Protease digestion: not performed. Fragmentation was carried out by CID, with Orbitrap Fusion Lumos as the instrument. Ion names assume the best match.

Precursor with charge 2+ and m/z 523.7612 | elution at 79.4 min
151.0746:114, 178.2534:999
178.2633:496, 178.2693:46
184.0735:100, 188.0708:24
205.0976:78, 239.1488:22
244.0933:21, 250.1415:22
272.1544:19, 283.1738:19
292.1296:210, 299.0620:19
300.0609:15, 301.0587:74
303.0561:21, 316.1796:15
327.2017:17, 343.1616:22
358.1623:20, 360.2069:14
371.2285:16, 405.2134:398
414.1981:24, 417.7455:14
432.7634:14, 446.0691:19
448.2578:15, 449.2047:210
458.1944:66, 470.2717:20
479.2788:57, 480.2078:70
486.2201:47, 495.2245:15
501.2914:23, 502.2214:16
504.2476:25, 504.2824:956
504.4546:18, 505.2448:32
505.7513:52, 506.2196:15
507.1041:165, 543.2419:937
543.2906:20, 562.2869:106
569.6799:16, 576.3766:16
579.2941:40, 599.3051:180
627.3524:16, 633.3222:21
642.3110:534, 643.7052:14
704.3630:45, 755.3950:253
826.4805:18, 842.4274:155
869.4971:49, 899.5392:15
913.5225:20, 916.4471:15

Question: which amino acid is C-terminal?
Tryptophan (W).

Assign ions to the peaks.
205.0976 → y1
292.1296 → y2
405.2134 → y3
504.2824 → y4
633.3222 → y5
704.3630 → y6
244.0933 → b2
343.1616 → b3
414.1981 → b4
543.2419 → b5
642.3110 → b6
755.3950 → b7
842.4274 → b8

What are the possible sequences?
DQVAEVLSW, near certain
Apparently also in the isolation window: DELQLPEGF, charge 2, m/z 524.25; its peaks: b3 358.1623, y4 449.2047, b4 486.2201, y5 562.2869, b5 599.3051